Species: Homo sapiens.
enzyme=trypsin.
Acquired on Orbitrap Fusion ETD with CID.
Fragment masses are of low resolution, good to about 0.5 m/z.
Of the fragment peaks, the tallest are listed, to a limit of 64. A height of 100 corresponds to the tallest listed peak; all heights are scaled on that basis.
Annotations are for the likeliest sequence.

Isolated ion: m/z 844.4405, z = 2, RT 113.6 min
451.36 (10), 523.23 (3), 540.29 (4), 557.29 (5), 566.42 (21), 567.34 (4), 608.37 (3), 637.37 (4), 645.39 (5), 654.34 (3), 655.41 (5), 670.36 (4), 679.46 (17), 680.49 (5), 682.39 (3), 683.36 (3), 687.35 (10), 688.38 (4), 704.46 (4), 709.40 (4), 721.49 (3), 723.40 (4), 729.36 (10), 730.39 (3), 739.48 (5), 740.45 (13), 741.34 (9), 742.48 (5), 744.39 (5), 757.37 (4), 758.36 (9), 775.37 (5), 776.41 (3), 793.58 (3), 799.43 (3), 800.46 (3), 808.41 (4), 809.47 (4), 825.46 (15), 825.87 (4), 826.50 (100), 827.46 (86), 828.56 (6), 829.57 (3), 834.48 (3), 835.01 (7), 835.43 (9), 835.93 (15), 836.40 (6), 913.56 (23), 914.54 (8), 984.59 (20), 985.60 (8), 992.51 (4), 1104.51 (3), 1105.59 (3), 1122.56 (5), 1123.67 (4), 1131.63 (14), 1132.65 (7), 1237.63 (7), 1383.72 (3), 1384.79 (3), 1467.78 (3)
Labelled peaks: y_1 +K[+304.2054] 451.36, y_2 +D 566.42, y_3 +I 679.46, y_4 +F 826.50, y_5 +S 913.56, y_6 +A 984.59, y_7 +F 1131.63, y_10²⁺ +NNQ 744.39, b_5 557.29, b_6 +F 704.46, b_7 +A 775.37, b_10 +SFI 1122.56, b_11 +D 1237.63, b_5-NH3 540.29, b_6-NH3 687.35, b_7-H2O 757.37, b_7-NH3 758.36, b_9-NH3 992.51, b_10-H2O 1104.51, b_10-NH3 1105.59, a_8 834.48, parent-H2O²⁺ 835.43, y_2+i 567.34, y_3+i 680.49, b_6-NH3+i 688.38, b_7+i 776.41, y_5+i 914.54, y_6+i 985.60, b_10+i 1123.67, y_7+i 1132.65
ID: SLNNQFASFIDK[+304.2054] (90%)
Modified residues: an iTRAQ 8-plex tag on K12 | Intensity explained: 56% | Cleavages seen: 8 of 11 | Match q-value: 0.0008 | Measured neutral mass: 1686.866 Da | Order taken from the database: S1-L2, N3-Q5